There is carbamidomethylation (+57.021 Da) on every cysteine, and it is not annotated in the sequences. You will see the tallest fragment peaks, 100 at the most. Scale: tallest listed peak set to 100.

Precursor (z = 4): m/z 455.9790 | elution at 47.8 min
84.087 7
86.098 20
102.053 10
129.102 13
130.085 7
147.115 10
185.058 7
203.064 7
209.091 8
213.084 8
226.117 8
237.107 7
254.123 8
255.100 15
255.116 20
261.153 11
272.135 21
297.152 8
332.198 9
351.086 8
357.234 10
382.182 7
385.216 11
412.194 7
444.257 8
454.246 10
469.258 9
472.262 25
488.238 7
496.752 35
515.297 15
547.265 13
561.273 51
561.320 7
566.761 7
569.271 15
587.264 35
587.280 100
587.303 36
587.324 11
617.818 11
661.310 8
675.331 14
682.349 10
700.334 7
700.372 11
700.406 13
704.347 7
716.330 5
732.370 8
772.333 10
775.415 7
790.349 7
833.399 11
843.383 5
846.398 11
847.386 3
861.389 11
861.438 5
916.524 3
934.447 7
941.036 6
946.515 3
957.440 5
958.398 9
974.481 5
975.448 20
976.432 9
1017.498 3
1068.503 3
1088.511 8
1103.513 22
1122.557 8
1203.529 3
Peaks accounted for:
mz,ion
147.12,y1
261.15,y2
332.20,y3
496.75,y8^2
561.27,y9^2
617.82,y10^2
675.33,y11^2
775.42,y13^2
569.27,y14^3
272.14,b2
385.22,b3
472.26,b4
587.28,b5
700.37,b6
129.10,y1-H2O
130.09,y1-NH3
704.35,y6-H2O
861.44,y7-NH3
974.48,y8-H2O
975.45,y8-NH3
488.24,y8-NH3^2
1103.51,y9-H2O
254.12,b2-H2O
255.12,b2-NH3
454.25,b4-H2O
682.35,b6-H2O
772.33,b13-NH3^2
357.23,a3
444.26,a4
185.06,int(SD-H2O)
203.06,int(SD)
547.27,int(ENRF)
86.10,imm. L/I
102.05,imm. E
Call: DRLSDLENRFENANK
Posterior probability: 0.99
Modifications: none | Formula: C75H121N25O28 | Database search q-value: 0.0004 | Neutral mass: 1819.887 Da | Residues whose order the peaks leave open: N8-N12

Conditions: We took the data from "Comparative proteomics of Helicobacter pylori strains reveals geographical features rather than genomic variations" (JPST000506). Sample conditions: organism: Helicobacter pylori. Protein digestion was performed with trypsin.